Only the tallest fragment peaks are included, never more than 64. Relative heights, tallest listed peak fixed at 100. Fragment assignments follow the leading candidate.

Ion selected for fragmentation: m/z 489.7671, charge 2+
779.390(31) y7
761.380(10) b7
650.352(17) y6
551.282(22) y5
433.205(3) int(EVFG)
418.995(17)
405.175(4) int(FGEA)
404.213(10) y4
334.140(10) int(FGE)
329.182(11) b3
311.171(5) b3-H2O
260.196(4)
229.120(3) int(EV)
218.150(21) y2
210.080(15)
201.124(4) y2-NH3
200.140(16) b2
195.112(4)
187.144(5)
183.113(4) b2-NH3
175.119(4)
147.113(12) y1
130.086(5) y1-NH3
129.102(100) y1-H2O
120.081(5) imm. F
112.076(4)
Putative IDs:
1. AKEVFGEAK, confident
Monoisotopic mass: 977.5182 Da
Mass error: +1.5 ppm
Backbone bonds with an ion: 6 of 8
From protein: LEA domain protein (AFUA_3G11550, Q4WY27)
Position in protein: 123-131
Observed mass: 977.520 Da

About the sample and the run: For digestion, trypsin was used. Recorded on Q Exactive.